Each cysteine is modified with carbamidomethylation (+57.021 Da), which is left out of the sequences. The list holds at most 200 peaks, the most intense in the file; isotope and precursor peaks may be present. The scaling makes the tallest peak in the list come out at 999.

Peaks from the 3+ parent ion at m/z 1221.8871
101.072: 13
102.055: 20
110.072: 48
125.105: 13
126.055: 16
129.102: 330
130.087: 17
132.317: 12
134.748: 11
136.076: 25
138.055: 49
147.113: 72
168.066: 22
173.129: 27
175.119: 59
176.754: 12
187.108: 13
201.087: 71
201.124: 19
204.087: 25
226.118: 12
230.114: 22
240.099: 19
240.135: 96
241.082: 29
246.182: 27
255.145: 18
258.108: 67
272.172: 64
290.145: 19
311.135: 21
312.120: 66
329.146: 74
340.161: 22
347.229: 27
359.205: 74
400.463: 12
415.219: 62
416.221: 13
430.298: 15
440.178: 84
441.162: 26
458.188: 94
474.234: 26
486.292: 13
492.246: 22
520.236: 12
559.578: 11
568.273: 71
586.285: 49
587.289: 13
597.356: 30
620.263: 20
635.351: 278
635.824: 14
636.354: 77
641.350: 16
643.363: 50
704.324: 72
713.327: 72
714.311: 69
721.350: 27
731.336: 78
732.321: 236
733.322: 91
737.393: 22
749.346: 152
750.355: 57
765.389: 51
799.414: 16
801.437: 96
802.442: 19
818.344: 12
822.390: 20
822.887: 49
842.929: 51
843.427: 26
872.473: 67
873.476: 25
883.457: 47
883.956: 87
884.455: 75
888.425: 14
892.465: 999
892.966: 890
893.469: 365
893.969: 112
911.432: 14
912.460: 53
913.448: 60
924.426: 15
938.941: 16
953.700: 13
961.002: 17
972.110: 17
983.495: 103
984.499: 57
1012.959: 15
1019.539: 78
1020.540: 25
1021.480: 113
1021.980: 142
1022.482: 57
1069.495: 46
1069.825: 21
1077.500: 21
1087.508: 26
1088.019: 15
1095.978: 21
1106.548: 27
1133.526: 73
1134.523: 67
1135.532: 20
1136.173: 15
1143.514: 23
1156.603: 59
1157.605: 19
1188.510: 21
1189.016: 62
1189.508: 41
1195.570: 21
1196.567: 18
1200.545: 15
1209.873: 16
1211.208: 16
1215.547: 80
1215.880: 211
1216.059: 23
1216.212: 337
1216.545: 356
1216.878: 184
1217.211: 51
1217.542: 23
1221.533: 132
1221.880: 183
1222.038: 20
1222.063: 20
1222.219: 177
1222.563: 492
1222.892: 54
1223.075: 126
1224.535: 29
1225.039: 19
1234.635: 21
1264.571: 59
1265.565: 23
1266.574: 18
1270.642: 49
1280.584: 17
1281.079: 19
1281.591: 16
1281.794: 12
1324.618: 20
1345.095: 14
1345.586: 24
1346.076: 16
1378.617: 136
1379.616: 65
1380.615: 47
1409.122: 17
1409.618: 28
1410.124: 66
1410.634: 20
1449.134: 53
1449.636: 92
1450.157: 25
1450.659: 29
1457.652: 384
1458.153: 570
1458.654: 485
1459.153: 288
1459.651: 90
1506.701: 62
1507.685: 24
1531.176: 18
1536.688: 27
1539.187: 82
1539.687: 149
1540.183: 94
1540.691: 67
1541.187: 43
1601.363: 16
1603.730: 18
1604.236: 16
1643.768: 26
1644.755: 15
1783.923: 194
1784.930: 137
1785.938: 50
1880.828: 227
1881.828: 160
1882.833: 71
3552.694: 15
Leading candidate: QEAEKYPGAELAWCQEEHKNMGYYDYISPR as its M+1 isotope
Confidence: fairly confident, 90%
Theoretical neutral mass: 3661.6242 Da
Species: Homo sapiens
Neutral mass: 3662.639 Da (M+1 peak)
Stretches of unproven order: Q1-E2, G8-A9, L11-A12, W13-E17, G22-Y23, Y24-D25, Y26-I27
Peaks accounted for: a1 (101.072), imm E (102.055), imm H (110.072), imm Y (136.076), int(IS-28) (173.129), y1 (175.119), int(EA) (201.087), int(IS) (201.124), int(PGA) (226.118), a2 (230.114), b2-18 (240.099), b2-17 (241.082), y2-17 (255.145), b2 (258.108), y2 (272.172), b3-18 (311.135), b3-17 (312.120), b3 (329.146), y3 (359.205), b4-18 (440.178), b4-17 (441.162), b4 (458.188), int(AEKY) (492.246), b5-18 (568.273), b5 (586.285), b5 M+1 (587.289), y5 (635.351), y5 M+1 (636.354), a6 (721.350), b6-18 (731.336), b6-17 (732.321), b6-17 M+1 (733.322), b6 (749.346), b6 M+1 (750.355), y13^2+ (822.390), y13^2+ M+1 (822.887), y7 (913.448), y9 (1133.526), y9 M+1 (1134.523), y9 M+2 (1135.532), y18^2+ (1188.510), y18^2+ M+1 (1189.016), y18^2+ M+2 (1189.508), precursor-18^3+ (1215.547), precursor-17^3+ (1215.880), precursor-17^3+ M+1 (1216.212), precursor-17^3+ M+2 (1216.545), precursor-17^3+ M+3 (1216.878), y10 (1264.571), y10 M+1 (1265.565), y10 M+2 (1266.574), y20^2+ (1280.584), y20^2+ M+1 (1281.079), y20^2+ M+2 (1281.591), y21^2+ (1345.095), y21^2+ M+1 (1345.586), y21^2+ M+2 (1346.076), y11 (1378.617), y11 M+1 (1379.616), y11 M+2 (1380.615), y23^2+ (1409.122), y23^2+ M+1 (1409.618), y23^2+ M+2 (1410.124), y23^2+ M+3 (1410.634), y24-17^2+ (1449.134), y24-17^2+ M+1 (1449.636), y24^2+ (1457.652), y24^2+ M+1 (1458.153), y24^2+ M+2 (1458.654), y24^2+ M+3 (1459.153), y12 (1506.701), y25^2+ (1539.187), y25^2+ M+1 (1539.687), y25^2+ M+2 (1540.183), y25^2+ M+3 (1540.691), y13 (1643.768)

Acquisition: organism=Homo sapiens. Sample conditions: material: kidney tissue; method: LC-MS/MS, Q Exactive HF. Enzyme used for proteolysis: trypsin. The experiment used HCD for fragmentation.